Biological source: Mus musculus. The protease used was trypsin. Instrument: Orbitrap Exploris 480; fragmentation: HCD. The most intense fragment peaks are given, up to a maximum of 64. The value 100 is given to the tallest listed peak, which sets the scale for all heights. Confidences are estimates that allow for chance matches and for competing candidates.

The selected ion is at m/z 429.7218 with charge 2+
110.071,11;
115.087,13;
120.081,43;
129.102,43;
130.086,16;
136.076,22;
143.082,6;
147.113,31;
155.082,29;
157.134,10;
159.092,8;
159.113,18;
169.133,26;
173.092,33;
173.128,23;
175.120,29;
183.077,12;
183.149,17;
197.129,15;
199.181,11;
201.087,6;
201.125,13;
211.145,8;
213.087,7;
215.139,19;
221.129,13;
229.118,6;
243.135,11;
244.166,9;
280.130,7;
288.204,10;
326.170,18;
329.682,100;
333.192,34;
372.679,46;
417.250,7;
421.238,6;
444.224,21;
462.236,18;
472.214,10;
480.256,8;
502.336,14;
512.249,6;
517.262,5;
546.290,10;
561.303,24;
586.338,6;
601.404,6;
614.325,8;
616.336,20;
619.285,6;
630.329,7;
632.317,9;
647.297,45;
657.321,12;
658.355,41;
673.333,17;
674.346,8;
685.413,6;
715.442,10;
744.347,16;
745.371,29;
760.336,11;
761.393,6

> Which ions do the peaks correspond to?
ion	m/z
y1 +K	147.113
y2 +W	333.192
y3 +E	462.236
y4 +V	561.303
y5 +P	658.355
y5++	329.682
b2 +EA	201.087
y1-H2O	129.102
y1-NH3	130.086
y3-H2O	444.224
b2-H2O	183.077
b3-H2O	280.130
a2	173.092
int PVE	326.170
int PVEW	512.249
W immonium	159.092

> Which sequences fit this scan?
EAPVEWK
Confidence: near certain, 98%

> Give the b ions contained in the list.
b2.